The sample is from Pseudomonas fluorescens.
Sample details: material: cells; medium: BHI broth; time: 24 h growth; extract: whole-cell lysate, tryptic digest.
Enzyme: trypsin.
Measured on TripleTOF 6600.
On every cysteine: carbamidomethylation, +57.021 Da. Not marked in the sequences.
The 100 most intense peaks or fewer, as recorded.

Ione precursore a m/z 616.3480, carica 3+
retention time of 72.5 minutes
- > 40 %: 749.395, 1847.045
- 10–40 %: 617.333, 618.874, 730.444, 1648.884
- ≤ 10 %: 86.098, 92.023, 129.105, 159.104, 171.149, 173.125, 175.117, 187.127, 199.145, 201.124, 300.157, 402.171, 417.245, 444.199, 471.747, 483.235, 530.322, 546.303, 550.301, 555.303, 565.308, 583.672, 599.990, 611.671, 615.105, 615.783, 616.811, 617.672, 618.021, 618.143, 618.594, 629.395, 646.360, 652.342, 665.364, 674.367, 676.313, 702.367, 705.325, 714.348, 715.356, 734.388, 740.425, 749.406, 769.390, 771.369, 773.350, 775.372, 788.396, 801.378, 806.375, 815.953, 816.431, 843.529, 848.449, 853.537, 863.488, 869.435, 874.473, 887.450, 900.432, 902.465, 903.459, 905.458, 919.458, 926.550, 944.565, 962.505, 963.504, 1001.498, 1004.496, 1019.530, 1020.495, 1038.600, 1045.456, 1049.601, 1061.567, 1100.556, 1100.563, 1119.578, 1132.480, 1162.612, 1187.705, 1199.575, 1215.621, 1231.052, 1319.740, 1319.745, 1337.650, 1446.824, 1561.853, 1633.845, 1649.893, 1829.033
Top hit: VVSDKMDKTITVLIER (99%)
Modifications: none | Theoretical neutral mass: 1846.0234 Da | Precursor mass error: -0.7 ppm | Backbone bonds with an ion: 13 of 15 | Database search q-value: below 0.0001
Labelled peaks: 175.117 y1 | 417.245 y3 | 530.322 y4 | 629.395 y5 | 730.444 y6 | 843.529 y7 | 944.565 y8 | 1187.705 y10 | 1446.824 y12 | 1561.853 y13 | 1648.884 y14 | 874.473 y15^2 | 199.145 b2 | 775.372 b7 | 903.459 b8 | 1004.496 b9 | 926.550 y8-18 | 815.953 y14-18^2 | 816.431 y14-17^2 | 1100.563 b10-17 | 550.301 b10-18^2 | 171.149 a2 | 86.098 imm(L/I) | 1649.893 y14 13C